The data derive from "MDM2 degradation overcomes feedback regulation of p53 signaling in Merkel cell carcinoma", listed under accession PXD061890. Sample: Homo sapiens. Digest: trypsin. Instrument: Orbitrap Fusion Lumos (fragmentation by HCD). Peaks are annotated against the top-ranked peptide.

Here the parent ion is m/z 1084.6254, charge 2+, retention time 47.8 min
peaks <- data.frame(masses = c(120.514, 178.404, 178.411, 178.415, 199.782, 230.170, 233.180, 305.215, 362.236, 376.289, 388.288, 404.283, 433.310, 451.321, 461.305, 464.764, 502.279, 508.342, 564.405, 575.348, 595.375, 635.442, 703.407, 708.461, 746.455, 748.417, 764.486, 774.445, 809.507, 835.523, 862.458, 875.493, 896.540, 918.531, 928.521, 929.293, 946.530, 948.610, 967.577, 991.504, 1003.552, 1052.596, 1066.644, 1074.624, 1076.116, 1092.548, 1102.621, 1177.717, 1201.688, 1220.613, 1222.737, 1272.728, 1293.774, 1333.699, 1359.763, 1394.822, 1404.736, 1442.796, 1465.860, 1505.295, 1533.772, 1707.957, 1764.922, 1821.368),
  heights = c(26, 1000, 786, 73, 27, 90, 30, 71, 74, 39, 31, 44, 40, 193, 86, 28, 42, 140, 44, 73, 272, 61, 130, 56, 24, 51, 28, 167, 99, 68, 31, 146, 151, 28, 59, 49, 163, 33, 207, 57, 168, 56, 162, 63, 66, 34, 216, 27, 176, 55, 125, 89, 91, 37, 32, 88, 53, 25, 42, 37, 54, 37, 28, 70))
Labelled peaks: y(1) 451.321, y(2) 508.342, y(3) 595.375, y(4) 708.461, y(5) 809.507, y(6) 896.540, y(7) 967.577, y(8) 1066.644, y(10) 1222.737, y(11) 1293.774, y(12) 1394.822, y(13) 1465.860, y(15) 1707.957, b(1) 362.236, b(2) 461.305, b(3) 575.348, b(4) 703.407, b(5) 774.445, b(6) 875.493, b(7) 946.530, b(8) 1003.552, b(9) 1102.621, b(10) 1201.688, b(11) 1272.728, b(12) 1359.763, b(7)-18 928.521, b(13)-18 1442.796, a(2) 433.310, a(5) 746.455, a(7) 918.531, a(9) 1074.624, precursor-17^2 1076.116, whole tag 305.215
Suggested sequence: [TMTpro]-GVNQATAGVVASTISGK[TMTpro]
Estimated probability: 0.90
Alternative assignments: -
Chemical formula: C81[13C]14H164N22[15N]4O30
Precursor error: -4.4 ppm
Share of listed intensity explained: 54%
Cleavages seen: 16 of 16
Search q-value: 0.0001
Source protein: Huntingtin-interacting protein 1 (HIP1, O00291)
Position in protein: 941-957
Organism: Homo sapiens
Precursor neutral mass: 2167.236 Da
Order taken from the database: none